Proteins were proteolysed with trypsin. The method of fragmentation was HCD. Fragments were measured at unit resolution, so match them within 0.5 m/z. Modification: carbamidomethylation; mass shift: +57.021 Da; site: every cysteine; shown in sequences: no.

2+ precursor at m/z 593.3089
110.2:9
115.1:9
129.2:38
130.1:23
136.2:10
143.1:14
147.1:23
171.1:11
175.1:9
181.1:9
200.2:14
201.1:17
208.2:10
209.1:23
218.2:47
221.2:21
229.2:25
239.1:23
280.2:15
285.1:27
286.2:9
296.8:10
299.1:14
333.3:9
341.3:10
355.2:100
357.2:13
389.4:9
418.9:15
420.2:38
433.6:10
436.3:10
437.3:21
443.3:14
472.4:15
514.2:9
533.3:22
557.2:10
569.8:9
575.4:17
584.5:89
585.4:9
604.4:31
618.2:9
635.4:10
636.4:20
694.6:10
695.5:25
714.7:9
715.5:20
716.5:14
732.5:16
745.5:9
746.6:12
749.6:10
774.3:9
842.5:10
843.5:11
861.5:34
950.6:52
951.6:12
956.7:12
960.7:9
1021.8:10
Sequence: QPVEQALSDAK
Estimated confidence: 0.99
PTMs: none
Molecular formula: C50H84N14O19
Theoretical neutral mass: 1184.6037 Da
Share of listed intensity explained: 41%
Cleavages seen: 9 of 10
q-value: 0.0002
From protein: Chaperone protein DnaK (dnaK, Q9RY23)
Organism: Deinococcus radiodurans
Fragment matches:
y1-H2O 129.2
y1 147.1
y2-H2O 200.2
y2-NH3 201.1
b2-H2O 208.2
b2-NH3 209.1
y2 218.2
y3 333.3
y4 420.2
b4-H2O 436.3
b4-NH3 437.3
y5 533.3
parent-H2O 2+ 584.5
y6 604.4
b6-H2O 635.4
b6-NH3 636.4
y7 732.5
y8-H2O 843.5
y8 861.5
y9 960.7